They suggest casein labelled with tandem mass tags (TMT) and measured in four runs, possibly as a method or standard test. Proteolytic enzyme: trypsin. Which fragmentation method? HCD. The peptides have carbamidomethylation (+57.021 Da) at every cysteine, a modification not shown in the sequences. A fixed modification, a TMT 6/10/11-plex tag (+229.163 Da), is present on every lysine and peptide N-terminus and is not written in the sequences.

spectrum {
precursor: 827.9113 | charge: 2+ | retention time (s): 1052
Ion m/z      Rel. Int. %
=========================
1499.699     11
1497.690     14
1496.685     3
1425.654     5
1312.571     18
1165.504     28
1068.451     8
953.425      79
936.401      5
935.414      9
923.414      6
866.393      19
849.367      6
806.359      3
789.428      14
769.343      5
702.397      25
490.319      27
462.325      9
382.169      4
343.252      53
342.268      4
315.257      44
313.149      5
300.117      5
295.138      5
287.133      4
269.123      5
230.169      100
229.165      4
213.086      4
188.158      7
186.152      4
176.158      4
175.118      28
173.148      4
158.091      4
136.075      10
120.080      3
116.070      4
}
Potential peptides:
- IFPDSPGGTSYER, probability 0.99
Mods: only the fixed ones
Chemical formula: C71[13C]4H112N17[15N]O24
Mass error: -7.3 ppm
Intensity explained: 86%
Precursor neutral mass: 1653.808 Da
Cleavage: one end was not made by the enzyme
Order not shown by the fragments: G7-E12
Fragment matches: 230.169 (intact tag); 953.425 (y9); 343.252 (b1); 315.257 (a1); 175.118 (y1); 1165.504 (y11); 490.319 (b2); 702.397 (b4); 866.393 (y8); 1312.571 (y12); 789.428 (b5); 136.075 (Imm-Y); 462.325 (a2); 935.414 (y9-H2O); 1068.451 (y10); 849.367 (y8-NH3); 936.401 (y9-NH3); 300.117 (internal-PDS); 313.149 (internal-PGGT); 769.343 (y7); 213.086 (internal-PD); 287.133 (y2-NH3); 158.091 (y1-NH3); 120.080 (Imm-F)